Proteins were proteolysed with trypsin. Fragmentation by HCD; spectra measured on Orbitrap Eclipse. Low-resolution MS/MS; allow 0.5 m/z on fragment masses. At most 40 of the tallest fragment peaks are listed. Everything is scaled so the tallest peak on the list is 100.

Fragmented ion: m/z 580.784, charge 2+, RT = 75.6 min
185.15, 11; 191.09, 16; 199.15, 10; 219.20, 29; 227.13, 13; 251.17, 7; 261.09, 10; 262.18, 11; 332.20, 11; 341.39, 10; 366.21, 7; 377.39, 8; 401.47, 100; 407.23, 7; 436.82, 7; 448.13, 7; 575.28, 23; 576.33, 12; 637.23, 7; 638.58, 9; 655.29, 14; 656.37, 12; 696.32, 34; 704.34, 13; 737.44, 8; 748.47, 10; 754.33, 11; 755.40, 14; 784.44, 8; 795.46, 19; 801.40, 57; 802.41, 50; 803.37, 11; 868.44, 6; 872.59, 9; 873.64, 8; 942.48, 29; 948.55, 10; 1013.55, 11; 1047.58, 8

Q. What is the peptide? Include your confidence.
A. FAFVTFADDK (confidence 99%)

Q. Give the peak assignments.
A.
262.18: y2
377.39: y3
448.13: y4
696.32: y6
795.46: y7
942.48: y8
1013.55: y9
219.20: b2
366.21: b3
784.44: b7
191.09: a2

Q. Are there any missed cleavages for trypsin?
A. There are none.

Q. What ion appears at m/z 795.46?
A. m/z 795.46 is labelled y7, which refers to the last 7 residues (VTFADDK), charge 1+.

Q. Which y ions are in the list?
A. y2, y3, y4, y6, y7, y8 and y9.